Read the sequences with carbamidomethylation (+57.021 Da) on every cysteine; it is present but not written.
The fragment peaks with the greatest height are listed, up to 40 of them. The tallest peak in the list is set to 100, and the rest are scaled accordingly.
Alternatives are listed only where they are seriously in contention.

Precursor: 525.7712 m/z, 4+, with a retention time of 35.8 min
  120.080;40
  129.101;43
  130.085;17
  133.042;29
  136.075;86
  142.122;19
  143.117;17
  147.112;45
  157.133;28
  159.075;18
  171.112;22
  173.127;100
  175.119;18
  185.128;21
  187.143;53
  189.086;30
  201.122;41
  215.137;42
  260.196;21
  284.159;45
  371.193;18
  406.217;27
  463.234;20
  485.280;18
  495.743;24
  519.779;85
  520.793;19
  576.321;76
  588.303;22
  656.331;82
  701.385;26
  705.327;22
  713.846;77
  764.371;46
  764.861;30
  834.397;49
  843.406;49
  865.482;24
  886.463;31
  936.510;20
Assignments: {"129.101": "y1-18", "130.085": "y1-17", "133.042": "immonium C(cam)", "147.112": "y1", "159.075": "int(SA)", "173.127": "int(SI-28)", "187.143": "a2", "189.086": "int(TS)", "201.122": "int(SI)", "215.137": "b2", "260.196": "y2", "284.159": "b3-18", "463.234": "y7^2", "519.779": "y8^2", "576.321": "y9^2", "656.331": "y10^2", "705.327": "y11-17^2", "713.846": "y11^2", "764.371": "y12^2", "834.397": "y14-18^2", "843.406": "y14^2"}
Peptide call: ITSISATDCLLDRPCHLK (confidence 99%)
Precursor error: +2.5 ppm
Share of listed intensity explained: 66%
Bond coverage: 10 of 17
Species: Caenorhabditis elegans
Precursor neutral mass: 2099.056 Da
Order not shown by the fragments: I1-T2, S3-I4, S5-A6, D12-H16

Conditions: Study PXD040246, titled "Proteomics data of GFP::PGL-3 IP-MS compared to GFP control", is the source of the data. Material from Caenorhabditis elegans was analysed. Recorded for this sample: material: embryos; treatment: heat stress (26 °C); extract: GFP-Trap immunoprecipitation. The proteins were cleaved with trypsin. MS2 spectra: HCD, acquired on Orbitrap Exploris 480.